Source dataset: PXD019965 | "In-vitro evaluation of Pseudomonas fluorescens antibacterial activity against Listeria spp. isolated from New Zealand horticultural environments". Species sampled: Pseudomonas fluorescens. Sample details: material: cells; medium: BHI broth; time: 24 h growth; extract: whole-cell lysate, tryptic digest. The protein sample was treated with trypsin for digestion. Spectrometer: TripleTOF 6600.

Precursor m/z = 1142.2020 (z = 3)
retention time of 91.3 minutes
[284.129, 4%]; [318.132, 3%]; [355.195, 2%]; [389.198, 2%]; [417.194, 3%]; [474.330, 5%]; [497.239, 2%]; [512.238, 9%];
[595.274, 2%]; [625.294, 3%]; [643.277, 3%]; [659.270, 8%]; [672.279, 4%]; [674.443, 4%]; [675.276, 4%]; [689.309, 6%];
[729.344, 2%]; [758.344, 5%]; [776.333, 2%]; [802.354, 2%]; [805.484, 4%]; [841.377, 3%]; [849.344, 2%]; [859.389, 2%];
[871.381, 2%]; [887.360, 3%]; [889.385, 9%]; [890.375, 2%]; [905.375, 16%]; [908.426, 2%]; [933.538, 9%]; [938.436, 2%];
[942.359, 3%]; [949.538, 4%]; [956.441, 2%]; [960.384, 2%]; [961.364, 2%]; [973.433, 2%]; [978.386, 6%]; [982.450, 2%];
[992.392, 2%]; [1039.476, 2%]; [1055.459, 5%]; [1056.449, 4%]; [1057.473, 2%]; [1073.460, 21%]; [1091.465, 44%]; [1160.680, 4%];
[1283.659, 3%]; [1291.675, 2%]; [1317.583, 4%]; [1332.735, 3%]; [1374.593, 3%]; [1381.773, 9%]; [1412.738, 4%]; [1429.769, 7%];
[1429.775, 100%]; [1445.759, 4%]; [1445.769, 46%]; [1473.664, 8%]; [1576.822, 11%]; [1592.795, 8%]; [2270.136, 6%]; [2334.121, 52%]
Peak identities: y4 = 474.33, y6 +TV = 674.44, y7 +M = 805.48, y8 +Q = 933.54, y10 +NI = 1160.68, y12 +GD = 1332.74, y13 +P = 1429.78, y14 +M[+15.9949] = 1576.82, y21 = 2334.12, b3 +TTD = 318.13, b4 +V = 417.19, b7 +TGN = 689.31, b8 +C[+57.0215] = 849.34, b9 +E = 978.39, b10 +L = 1091.47, b12 +PE = 1317.58, b13 +G = 1374.59, b14 +V = 1473.66, y13-17 = 1412.74, y21-64 = 2270.14, b7-17 = 672.28, b9-18 = 960.38, b9-17 = 961.36, b10-18 = 1073.46, internal PGDNI = 497.24, internal PEGVE = 512.24, internal PGDNIQ = 625.29, internal PEGVEM[+15.9949] = 659.27
Candidates:
1. TTDVTGNC[+57.0215]ELPEGVEM[+15.9949]VM[+15.9949]PGDNIQMTVTLIK | 0.98
PTMs: carbamidomethylation on C8, oxidation on M16 and oxidation on M18; Chemical formula: C142H238N36O53S4; Precursor mass error: -2.2 ppm; Intensity explained: 65%; Cleavages seen: 17 of 30; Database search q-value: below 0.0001; Protein: Elongation factor Tu (tuf1, Q3K5X4); Precursor neutral mass: 3423.584 Da; Order not fixed by the main ion series: T1-D3, T5-N7, P11-E12, E15-V17, G20-D21, N22-I23, T26-V27, T28-K31